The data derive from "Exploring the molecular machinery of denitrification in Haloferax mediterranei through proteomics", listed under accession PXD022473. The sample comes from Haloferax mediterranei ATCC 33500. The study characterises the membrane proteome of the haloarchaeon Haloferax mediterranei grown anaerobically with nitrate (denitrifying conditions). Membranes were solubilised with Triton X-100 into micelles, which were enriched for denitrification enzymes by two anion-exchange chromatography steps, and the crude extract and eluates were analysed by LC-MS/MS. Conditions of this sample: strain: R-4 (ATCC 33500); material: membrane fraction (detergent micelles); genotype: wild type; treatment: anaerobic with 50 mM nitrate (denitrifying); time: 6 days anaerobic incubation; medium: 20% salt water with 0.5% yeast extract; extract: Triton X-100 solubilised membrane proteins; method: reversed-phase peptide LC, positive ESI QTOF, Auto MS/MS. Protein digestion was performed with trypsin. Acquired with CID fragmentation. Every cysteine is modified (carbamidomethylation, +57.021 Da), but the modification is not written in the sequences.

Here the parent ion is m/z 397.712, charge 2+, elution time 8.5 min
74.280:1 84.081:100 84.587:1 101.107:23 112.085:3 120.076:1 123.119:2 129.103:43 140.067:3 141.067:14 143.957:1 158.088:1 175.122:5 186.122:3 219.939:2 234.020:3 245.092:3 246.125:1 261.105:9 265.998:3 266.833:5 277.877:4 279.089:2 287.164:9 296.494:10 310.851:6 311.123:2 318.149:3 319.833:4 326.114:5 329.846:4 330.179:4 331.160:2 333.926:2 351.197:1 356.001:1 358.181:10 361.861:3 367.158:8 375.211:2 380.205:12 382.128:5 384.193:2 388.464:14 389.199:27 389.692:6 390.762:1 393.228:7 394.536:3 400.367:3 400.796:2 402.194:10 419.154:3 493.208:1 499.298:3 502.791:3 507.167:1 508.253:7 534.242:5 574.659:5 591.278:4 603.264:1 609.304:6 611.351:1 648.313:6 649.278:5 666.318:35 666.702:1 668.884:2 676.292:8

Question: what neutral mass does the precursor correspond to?
793.409 Da, obtained as 2 × (m/z − 1.00728).

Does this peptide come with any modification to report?
No modifications to list.

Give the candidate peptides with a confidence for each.
1. KGTDFAR: 99%

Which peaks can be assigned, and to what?
175.122 y1, 393.228 y3, 508.253 y4, 609.304 y5, 666.318 y6, 186.122 b2, 402.194 b4, 591.278 y5-H2O, 648.313 y6-H2O, 384.193 b4-H2O, 101.107 a1, 389.199 parent-NH3 2+, 84.081 K-NH3 immonium

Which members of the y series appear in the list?
y1, y3, y4, y5 and y6.

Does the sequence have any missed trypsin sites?
1, located after K1.